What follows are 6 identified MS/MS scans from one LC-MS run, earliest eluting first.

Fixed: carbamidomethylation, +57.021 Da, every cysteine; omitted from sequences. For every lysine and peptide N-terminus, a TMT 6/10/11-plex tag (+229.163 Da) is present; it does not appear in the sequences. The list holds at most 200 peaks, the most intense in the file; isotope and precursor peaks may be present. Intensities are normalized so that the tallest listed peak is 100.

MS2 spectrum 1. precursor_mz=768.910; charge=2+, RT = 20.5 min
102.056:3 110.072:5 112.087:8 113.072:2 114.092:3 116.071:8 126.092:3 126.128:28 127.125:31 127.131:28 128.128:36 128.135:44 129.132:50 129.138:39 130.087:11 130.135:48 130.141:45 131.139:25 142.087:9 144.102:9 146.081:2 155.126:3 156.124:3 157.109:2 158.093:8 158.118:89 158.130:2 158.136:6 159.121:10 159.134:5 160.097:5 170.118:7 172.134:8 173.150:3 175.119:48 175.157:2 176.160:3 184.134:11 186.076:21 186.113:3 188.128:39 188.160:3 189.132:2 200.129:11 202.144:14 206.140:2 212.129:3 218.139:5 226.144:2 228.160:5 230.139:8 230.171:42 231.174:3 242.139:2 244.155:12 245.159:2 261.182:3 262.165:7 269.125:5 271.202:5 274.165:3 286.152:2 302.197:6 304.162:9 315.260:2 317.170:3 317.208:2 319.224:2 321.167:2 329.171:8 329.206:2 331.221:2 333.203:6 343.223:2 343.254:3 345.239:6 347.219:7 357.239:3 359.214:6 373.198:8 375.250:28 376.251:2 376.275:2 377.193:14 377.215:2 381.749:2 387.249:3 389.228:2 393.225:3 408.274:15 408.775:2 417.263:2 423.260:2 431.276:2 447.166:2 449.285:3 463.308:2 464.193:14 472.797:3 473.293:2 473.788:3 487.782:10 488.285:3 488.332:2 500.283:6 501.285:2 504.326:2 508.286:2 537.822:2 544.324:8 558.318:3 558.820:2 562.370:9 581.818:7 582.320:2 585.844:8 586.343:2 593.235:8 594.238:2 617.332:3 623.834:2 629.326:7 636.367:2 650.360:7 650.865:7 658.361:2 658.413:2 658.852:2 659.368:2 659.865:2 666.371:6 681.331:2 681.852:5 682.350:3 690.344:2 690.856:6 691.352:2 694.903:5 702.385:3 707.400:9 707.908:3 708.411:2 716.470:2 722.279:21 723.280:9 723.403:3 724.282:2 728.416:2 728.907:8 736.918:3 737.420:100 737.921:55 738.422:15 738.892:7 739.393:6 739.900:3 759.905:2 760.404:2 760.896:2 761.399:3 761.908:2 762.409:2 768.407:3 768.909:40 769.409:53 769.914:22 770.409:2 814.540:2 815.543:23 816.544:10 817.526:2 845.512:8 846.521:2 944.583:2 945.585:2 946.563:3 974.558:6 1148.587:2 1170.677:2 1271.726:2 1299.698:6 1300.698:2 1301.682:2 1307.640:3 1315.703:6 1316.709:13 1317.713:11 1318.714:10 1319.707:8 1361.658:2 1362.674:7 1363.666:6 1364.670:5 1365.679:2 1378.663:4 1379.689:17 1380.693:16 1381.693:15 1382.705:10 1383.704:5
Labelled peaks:
102.056,imm. E
112.087,imm. R-NH3
126.128,reporter ion
127.125,reporter ion
127.131,reporter ion
128.128,reporter ion
128.135,reporter ion
129.132,reporter ion
129.138,reporter ion
130.135,reporter ion
130.141,reporter ion
131.139,reporter ion
157.109,y1-H2O+
158.093,y1-NH3+
175.119,y1+
230.171,tag ion
231.174,tag ion 13C
286.152,y2-H2O+
304.162,y2+
315.260,a1+
343.254,b1+
447.166,y3-NH3+
464.193,y3+
472.797,b4++
593.235,y4+
594.238,y4+ 13C
617.332,b6++
681.852,b7++
682.350,b7++ 13C
722.279,y5+
723.280,y5+ 13C
724.282,y5+ 13C2
759.905,prec-H2O++
760.404,prec-H2O++ 13C
768.909,prec++
769.409,prec++ 13C
769.914,prec++ 13C2
815.543,b3+
816.544,b3+ 13C
944.583,b4+
945.585,b4+ 13C
Call: LKDEECER
P(correct): 98%
Modifications: only the fixed ones; Calculated mass: 1535.8019 Da; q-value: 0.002; Neutral mass: 1535.805 Da; Residues the ladder does not order: K2-D3

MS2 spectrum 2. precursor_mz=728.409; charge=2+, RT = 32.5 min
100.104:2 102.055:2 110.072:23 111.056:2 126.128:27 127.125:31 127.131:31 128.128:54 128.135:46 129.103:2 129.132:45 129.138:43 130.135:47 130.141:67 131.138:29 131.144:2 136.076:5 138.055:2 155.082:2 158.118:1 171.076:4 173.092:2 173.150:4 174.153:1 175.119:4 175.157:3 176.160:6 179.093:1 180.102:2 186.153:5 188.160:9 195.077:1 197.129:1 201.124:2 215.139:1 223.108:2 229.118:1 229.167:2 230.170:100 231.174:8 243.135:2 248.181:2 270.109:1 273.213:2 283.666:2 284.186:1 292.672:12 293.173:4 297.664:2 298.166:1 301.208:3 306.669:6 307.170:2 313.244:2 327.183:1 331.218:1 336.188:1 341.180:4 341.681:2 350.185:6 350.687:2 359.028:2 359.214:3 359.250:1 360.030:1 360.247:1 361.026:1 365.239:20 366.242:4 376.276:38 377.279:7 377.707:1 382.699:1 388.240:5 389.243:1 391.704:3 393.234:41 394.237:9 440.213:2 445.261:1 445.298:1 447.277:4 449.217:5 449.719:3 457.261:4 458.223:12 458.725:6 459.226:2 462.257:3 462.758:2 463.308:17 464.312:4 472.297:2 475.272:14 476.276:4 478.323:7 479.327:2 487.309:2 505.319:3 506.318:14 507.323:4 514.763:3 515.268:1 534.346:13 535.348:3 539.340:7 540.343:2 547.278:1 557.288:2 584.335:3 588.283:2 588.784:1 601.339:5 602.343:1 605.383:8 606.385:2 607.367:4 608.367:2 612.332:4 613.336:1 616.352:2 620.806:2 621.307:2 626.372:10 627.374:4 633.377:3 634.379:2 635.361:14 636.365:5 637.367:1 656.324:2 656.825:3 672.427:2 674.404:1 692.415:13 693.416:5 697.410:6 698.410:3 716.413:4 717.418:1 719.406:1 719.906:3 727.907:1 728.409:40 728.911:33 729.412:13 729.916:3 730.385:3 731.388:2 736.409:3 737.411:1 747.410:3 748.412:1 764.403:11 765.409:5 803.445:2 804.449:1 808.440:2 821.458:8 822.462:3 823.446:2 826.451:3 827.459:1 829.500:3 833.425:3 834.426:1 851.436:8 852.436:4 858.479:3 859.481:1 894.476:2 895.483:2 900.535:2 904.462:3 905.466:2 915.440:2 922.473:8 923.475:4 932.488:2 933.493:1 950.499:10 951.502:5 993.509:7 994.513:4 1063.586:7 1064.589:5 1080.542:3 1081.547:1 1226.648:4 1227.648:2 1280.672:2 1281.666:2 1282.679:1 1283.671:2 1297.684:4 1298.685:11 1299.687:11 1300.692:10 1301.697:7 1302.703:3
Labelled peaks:
102.055,imm. E
126.128,reporter ion
127.125,reporter ion
127.131,reporter ion
128.128,reporter ion
128.135,reporter ion
129.132,reporter ion
129.138,reporter ion
130.135,reporter ion
130.141,reporter ion
131.138,reporter ion
131.144,reporter ion
136.076,imm. Y
215.139,internal IE-CO
230.170,tag ion
231.174,tag ion 13C
243.135,internal IE
359.250,y1-NH3+
365.239,a1+
366.242,a1+ 13C
376.276,y1+
377.279,y1+ 13C
393.234,b1+
394.237,b1+ 13C
445.298,y2-H2O+
463.308,y2+
464.312,y2+ 13C
478.323,a2+
479.327,a2+ 13C
506.318,b2+
507.323,b2+ 13C
534.346,y3+
535.348,y3+ 13C
605.383,y4+
606.385,y4+ 13C
607.367,a3+
608.367,a3+ 13C
635.361,b3+
636.365,b3+ 13C
637.367,b3+ 13C2
674.404,y5-H2O+
692.415,y5+
693.416,y5+ 13C
719.406,prec-H2O++
728.409,prec++
728.911,prec++ 13C
729.412,prec++ 13C2
729.916,prec++ 13C3
736.409,a4+
737.411,a4+ 13C
764.403,b4+
765.409,b4+ 13C
803.445,y6-H2O+
804.449,y6-H2O+ 13C
821.458,y6+
822.462,y6+ 13C
823.446,a5+
833.425,b5-H2O+
834.426,b5-H2O+ 13C
851.436,b5+
852.436,b5+ 13C
894.476,a6+
895.483,a6+ 13C
904.462,b6-H2O+
905.466,b6-H2O+ 13C
922.473,b6+
923.475,b6+ 13C
932.488,y7-H2O+
933.493,y7-H2O+ 13C
950.499,y7+
951.502,y7+ 13C
993.509,b7+
994.513,b7+ 13C
1063.586,y8+
1064.589,y8+ 13C
1080.542,b8+
1081.547,b8+ 13C
Call: YIEESAASK
P(correct): 99%
Modifications: only the fixed ones; Calculated mass: 1454.8023 Da; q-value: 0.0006; Taxon: Mus musculus; Neutral mass: 1454.803 Da; Residues the ladder does not order: none

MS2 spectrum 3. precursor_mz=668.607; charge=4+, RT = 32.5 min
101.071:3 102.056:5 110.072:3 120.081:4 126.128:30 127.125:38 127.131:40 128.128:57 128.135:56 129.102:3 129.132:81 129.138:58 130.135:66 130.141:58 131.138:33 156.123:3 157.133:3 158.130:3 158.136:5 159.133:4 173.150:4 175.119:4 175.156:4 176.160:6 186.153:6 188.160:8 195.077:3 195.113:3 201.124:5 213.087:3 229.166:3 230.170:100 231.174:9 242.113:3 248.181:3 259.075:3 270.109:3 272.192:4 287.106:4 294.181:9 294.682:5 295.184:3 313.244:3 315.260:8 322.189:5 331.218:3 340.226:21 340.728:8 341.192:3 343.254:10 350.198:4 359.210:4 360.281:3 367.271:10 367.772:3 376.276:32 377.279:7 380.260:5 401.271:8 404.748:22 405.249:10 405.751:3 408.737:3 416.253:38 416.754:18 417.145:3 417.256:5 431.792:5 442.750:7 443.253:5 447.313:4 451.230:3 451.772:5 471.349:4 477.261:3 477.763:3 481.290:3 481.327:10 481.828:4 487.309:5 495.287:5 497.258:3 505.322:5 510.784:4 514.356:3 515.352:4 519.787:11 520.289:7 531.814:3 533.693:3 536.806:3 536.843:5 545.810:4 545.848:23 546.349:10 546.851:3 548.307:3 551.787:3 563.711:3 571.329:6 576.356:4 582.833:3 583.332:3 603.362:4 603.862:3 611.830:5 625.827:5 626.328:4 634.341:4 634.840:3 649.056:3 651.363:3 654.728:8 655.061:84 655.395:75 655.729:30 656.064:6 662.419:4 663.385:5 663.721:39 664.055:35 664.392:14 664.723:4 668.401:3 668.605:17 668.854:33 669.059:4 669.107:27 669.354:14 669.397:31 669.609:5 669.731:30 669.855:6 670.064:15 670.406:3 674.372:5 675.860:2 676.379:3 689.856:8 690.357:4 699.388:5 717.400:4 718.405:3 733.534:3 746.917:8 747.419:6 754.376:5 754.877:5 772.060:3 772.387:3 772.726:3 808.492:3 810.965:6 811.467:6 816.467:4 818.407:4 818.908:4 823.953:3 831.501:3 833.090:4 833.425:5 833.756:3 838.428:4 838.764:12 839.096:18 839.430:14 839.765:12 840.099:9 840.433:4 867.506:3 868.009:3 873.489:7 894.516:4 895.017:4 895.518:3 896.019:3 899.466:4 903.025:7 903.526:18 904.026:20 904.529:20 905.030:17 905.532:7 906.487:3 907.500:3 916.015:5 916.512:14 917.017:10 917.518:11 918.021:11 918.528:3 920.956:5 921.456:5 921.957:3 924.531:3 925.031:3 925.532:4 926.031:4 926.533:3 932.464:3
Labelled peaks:
101.071,imm. Q
102.056,imm. E
120.081,imm. F
126.128,reporter ion
127.125,reporter ion
127.131,reporter ion
128.128,reporter ion
128.135,reporter ion
129.132,reporter ion
129.138,reporter ion
130.135,reporter ion
130.141,reporter ion
131.138,reporter ion
230.170,tag ion
231.174,tag ion 13C
331.218,a1+
340.226,y3++
340.728,y3++ 13C
359.210,b1+
376.276,y1+
377.279,y1+ 13C
404.748,y4++
405.249,y4++ 13C
405.751,y4++ 13C2
416.253,b3++
416.754,b3++ 13C
417.256,b3++ 13C2
451.772,b4++
495.287,b5++
515.352,y2-NH3+
536.806,b6-H2O++
545.810,b6++
582.833,y7++
583.332,y7++ 13C
625.827,b7++
626.328,b7++ 13C
662.419,y3-NH3+
668.605,prec++++
668.854,prec++++ 13C
669.107,prec++++ 13C2
669.354,prec++++ 13C3
689.856,b8++
690.357,b8++ 13C
754.376,b9++
754.877,b9++ 13C
808.492,y4+
818.407,b10++
818.908,b10++ 13C
831.501,b3+
906.487,y5-NH3+
920.956,y13++
921.456,y13++ 13C
921.957,y13++ 13C2
932.464,b12++
Call: EKDASTCQEQLDEFRK
P(correct): 99%
Modifications: only the fixed ones; Calculated mass: 2670.3892 Da; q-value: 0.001; Taxon: Mus musculus; Neutral mass: 2670.399 Da; Residues the ladder does not order: K2-D3, L11-D12, F14-R15

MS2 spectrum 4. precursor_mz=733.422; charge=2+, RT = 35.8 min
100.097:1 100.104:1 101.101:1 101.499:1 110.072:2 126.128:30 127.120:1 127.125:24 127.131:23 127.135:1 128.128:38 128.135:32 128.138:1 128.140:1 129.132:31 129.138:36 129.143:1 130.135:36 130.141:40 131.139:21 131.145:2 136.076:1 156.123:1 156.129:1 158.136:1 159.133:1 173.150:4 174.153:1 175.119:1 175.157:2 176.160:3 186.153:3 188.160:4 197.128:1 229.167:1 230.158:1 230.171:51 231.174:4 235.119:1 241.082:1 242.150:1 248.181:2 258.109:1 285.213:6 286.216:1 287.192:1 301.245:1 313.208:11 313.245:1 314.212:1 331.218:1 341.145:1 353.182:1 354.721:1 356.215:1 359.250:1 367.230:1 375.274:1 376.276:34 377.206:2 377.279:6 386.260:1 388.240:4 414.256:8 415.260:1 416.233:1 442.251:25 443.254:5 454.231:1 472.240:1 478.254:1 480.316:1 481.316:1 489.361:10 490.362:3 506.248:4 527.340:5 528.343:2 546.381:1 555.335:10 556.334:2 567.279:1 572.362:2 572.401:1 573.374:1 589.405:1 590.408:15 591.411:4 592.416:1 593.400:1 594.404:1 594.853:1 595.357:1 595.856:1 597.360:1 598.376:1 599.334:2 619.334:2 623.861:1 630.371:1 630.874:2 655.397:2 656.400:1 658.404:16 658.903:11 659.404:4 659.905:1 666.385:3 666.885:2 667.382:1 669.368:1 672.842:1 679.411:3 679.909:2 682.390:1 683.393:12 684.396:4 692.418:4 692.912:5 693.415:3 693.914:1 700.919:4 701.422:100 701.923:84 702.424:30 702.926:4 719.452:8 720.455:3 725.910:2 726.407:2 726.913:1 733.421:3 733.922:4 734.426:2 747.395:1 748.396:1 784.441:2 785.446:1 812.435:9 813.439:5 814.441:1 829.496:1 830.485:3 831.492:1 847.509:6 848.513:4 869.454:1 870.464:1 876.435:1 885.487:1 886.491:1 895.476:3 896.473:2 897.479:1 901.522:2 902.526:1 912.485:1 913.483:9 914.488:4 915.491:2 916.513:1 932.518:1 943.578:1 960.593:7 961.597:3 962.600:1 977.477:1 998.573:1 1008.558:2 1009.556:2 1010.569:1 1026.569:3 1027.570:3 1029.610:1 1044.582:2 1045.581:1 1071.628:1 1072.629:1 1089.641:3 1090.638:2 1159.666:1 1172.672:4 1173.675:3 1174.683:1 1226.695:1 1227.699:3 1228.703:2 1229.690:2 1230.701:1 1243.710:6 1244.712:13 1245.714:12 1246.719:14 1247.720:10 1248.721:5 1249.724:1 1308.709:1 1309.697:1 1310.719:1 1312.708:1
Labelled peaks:
126.128,reporter ion
127.120,reporter ion
127.125,reporter ion
127.131,reporter ion
127.135,reporter ion
128.128,reporter ion
128.135,reporter ion
128.138,reporter ion
128.140,reporter ion
129.132,reporter ion
129.138,reporter ion
129.143,reporter ion
130.135,reporter ion
130.141,reporter ion
131.139,reporter ion
131.145,reporter ion
230.171,tag ion
231.174,tag ion 13C
359.250,y1-NH3+
376.276,y1+
377.206,b1+
377.279,y1+ 13C
442.251,b2-CH4SO+
443.254,b2-CH4SO+ 13C
478.254,a2+
489.361,y2+
490.362,y2+ 13C
506.248,b2+
555.335,b3-CH4SO+
556.334,b3-CH4SO+ 13C
572.401,y3-H2O+
590.408,y3+
591.411,y3+ 13C
592.416,y3+ 13C2
619.334,b3+
683.393,b4-CH4SO+
684.396,b4-CH4SO+ 13C
701.422,prec-CH4SO++
701.923,prec-CH4SO++ 13C
702.424,prec-CH4SO++ 13C2
702.926,prec-CH4SO++ 13C3
719.452,y4+
720.455,y4+ 13C
733.421,prec++
733.922,prec++ 13C
734.426,prec++ 13C2
747.395,b4+
748.396,b4+ 13C
812.435,b5-CH4SO+
813.439,b5-CH4SO+ 13C
814.441,b5-CH4SO+ 13C2
829.496,y5-H2O+
830.485,y5-NH3+
831.492,y5-NH3+ 13C
847.509,y5+
848.513,y5+ 13C
876.435,b5+
913.483,b6-CH4SO+
914.488,b6-CH4SO+ 13C
915.491,b6-CH4SO+ 13C2
960.593,y6+
961.597,y6+ 13C
962.600,y6+ 13C2
977.477,b6+
1026.569,b7-CH4SO+
1027.570,b7-CH4SO+ 13C
1071.628,y7-H2O+
1072.629,y7-H2O+ 13C
1089.641,y7+
1090.638,y7+ 13C
Call: M[+15.9949]ELQETIK
P(correct): 99%
Modifications: oxidation on M1; Calculated mass: 1464.8264 Da; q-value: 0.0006; Taxon: Mus musculus; Neutral mass: 1464.829 Da; Residues the ladder does not order: none

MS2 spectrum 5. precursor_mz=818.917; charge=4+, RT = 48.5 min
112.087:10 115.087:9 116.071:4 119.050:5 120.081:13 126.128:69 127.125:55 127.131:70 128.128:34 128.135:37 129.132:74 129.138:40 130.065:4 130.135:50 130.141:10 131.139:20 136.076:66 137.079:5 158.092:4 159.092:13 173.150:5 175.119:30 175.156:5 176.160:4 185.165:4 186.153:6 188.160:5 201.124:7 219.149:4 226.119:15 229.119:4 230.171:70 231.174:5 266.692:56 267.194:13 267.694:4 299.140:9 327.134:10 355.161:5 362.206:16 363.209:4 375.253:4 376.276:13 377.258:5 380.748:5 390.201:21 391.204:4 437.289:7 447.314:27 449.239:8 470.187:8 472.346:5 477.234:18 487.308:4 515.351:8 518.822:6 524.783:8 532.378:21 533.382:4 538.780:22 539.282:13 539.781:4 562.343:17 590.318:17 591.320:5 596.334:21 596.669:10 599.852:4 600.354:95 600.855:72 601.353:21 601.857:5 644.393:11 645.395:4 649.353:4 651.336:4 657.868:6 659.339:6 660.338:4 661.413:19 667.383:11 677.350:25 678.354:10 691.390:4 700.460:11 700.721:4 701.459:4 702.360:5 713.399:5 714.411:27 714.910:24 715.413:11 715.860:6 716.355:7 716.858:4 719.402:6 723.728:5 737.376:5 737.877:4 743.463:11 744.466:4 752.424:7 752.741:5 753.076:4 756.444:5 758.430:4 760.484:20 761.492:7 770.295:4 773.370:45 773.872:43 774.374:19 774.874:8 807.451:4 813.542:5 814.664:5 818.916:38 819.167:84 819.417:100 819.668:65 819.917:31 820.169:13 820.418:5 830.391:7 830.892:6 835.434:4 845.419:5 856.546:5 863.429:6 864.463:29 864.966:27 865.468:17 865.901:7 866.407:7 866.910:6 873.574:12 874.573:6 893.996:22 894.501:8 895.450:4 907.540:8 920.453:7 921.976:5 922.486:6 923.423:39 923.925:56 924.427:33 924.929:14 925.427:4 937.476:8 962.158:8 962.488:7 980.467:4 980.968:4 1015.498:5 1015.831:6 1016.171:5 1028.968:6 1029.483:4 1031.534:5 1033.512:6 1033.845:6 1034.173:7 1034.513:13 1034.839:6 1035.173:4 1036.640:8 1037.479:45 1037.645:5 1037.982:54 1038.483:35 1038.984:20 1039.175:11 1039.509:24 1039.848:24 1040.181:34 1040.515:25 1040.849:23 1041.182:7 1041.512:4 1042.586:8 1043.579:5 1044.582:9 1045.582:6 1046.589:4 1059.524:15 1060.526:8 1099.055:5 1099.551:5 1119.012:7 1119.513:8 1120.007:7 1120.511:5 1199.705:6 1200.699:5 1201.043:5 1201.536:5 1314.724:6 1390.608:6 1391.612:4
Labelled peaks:
112.087,imm. R-NH3
126.128,reporter ion
127.125,reporter ion
127.131,reporter ion
128.128,reporter ion
128.135,reporter ion
129.132,reporter ion
129.138,reporter ion
130.135,reporter ion
130.141,reporter ion
131.139,reporter ion
136.076,imm. Y
137.079,imm. Y 13C
158.092,y1-NH3+
159.092,imm. W
175.119,y1+
201.124,internal SL
226.119,internal PQ
229.119,internal DI
230.171,tag ion
231.174,tag ion 13C
266.692,y2++
267.194,y2++ 13C
267.694,y2++ 13C2
299.140,internal YY-CO
327.134,internal YY
355.161,internal PQE
362.206,a1+
363.209,a1+ 13C
380.748,y4++
390.201,b1+
391.204,b1+ 13C
437.289,y5++
449.239,a2+
470.187,internal PQED
477.234,b2+
487.308,internal EK
515.351,y2-NH3+
518.822,y6++
532.378,y2+
533.382,y2+ 13C
538.780,b7++
539.282,b7++ 13C
539.781,b7++ 13C2
590.318,b3+
591.320,b3+ 13C
600.354,y7++
600.855,y7++ 13C
601.353,y7++ 13C2
601.857,y7++ 13C3
644.393,y3-NH3+
645.395,y3-NH3+ 13C
649.353,y8-NH3++
651.336,b9++
657.868,y8++
659.339,b4-H2O+
660.338,b4-H2O+ 13C
677.350,b4+
678.354,b4+ 13C
714.411,y9++
714.910,y9++ 13C
715.413,y9++ 13C2
715.860,b10++
743.463,y4-NH3+
744.466,y4-NH3+ 13C
760.484,y4+
761.492,y4+ 13C
773.370,b11++
773.872,b11++ 13C
774.374,b11++ 13C2
774.874,b11++ 13C3
814.664,prec-NH3++++
818.916,prec++++
819.167,prec++++ 13C
819.417,prec++++ 13C2
819.668,prec++++ 13C3
830.391,b13++
830.892,b13++ 13C
835.434,a5+
845.419,b5-H2O+
856.546,y5-NH3+
863.429,b5+
864.463,y13++
864.966,y13++ 13C
865.468,y13++ 13C2
873.574,y5+
874.573,y5+ 13C
920.453,b6+
921.976,y14++
923.423,b15++
923.925,b15++ 13C
924.427,b15++ 13C2
924.929,b15++ 13C3
1028.968,b17-NH3++
1033.512,b23+++
1033.845,b23+++ 13C
1034.173,b23+++ 13C2
1034.513,b23+++ 13C3
1036.640,y6+
1037.479,b17++
1037.645,y6+ 13C
1037.982,b17++ 13C
1038.483,b17++ 13C2
1038.984,b17++ 13C3
1059.524,b7-NH3+
1060.526,b7-NH3+ 13C
1099.055,y17++
1099.551,y17++ 13C
1119.012,b18++
1119.513,b18++ 13C
1120.007,b18++ 13C2
1120.511,b18++ 13C3
1199.705,y7+
1200.699,y7+ 13C
1314.724,y8+
Call: CSLSWGRPQEDGGADIDYYIVEKR
P(correct): 99%
Modifications: only the fixed ones; Calculated mass: 3271.6338 Da; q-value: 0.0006; Taxon: Mus musculus; Neutral mass: 3271.639 Da; Residues the ladder does not order: P8-Q9, A14-D15, V21-E22

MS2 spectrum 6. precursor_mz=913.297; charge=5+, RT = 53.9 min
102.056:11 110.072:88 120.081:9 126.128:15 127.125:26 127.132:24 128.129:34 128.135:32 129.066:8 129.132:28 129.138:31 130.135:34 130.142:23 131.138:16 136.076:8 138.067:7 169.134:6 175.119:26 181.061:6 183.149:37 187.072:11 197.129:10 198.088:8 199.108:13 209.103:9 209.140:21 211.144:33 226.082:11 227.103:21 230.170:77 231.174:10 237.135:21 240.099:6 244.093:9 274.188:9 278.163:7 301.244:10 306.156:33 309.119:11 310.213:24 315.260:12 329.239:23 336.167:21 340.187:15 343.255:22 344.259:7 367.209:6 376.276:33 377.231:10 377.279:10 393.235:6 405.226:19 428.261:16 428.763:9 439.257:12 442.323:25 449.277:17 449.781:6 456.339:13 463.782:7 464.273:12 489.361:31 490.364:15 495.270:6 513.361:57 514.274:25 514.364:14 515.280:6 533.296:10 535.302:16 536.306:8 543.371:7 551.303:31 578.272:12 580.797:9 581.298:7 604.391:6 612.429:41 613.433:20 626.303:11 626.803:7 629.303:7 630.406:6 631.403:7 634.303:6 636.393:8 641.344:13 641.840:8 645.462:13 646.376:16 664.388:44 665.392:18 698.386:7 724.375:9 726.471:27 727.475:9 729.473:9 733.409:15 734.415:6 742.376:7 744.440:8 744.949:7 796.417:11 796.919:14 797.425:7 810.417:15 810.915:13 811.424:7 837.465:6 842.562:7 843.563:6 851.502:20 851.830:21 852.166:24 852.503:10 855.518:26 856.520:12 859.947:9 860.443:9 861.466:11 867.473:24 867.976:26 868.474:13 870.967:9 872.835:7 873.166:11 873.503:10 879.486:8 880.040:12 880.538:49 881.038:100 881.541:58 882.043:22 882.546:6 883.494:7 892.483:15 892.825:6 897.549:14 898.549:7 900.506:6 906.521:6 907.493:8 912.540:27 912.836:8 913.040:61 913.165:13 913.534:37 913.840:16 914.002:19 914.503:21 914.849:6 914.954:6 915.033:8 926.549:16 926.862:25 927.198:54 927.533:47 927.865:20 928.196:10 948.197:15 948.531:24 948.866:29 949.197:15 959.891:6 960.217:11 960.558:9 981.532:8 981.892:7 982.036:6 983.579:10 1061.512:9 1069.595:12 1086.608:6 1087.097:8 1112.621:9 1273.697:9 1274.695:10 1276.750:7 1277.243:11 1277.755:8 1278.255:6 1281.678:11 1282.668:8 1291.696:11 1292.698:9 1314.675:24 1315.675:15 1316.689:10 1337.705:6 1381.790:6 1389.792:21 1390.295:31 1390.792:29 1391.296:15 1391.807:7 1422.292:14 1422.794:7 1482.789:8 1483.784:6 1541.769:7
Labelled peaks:
102.056,imm. E
110.072,imm. H
126.128,reporter ion
127.125,reporter ion
127.132,reporter ion
128.129,reporter ion
128.135,reporter ion
129.132,reporter ion
129.138,reporter ion
130.135,reporter ion
130.142,reporter ion
131.138,reporter ion
175.119,y1+
230.170,tag ion
231.174,tag ion 13C
301.244,a1+
306.156,internal PAH
310.213,internal PVL
329.239,b1+
340.187,internal LEP
405.226,internal PAHV
439.257,internal EPVL
442.323,b2+
513.361,b3+
514.364,b3+ 13C
536.306,internal PEPVL
612.429,b4+
613.433,b4+ 13C
726.471,b5+
727.475,b5+ 13C
810.417,b14++
810.915,b14++ 13C
855.518,b6+
856.520,b6+ 13C
859.947,b15++
860.443,b15++ 13C
926.549,b7+
981.892,y24+++
983.579,b8+
1112.621,b9+
1314.675,b11+
1315.675,b11+ 13C
1316.689,b11+ 13C2
Call: VLAVNEAGESDPAHVPEPVLVKDRLEPPELILDANMAR
P(correct): 90%
Modifications: only the fixed ones; Calculated mass: 4561.4620 Da; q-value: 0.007; Taxon: Mus musculus; Neutral mass: 4561.449 Da; Residues the ladder does not order: S10-D11, P12-H14, P16-A37

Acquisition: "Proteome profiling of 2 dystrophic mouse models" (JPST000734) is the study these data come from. Organism: Mus musculus. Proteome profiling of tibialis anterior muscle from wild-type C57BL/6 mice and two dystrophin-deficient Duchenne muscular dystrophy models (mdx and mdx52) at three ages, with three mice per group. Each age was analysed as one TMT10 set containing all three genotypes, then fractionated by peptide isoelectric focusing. Sample conditions: strain: C57BL/6 background; material: tibialis anterior muscle; health: mixed: healthy and Duchenne muscular dystrophy models; time: 16 weeks of age; multiplexed genotypes: wild type, mdx, mdx52 (3 mice each); fraction: IEF fraction 48. The sample was digested using trypsin. Instrument used: Q Exactive. Fragmentation used: HCD.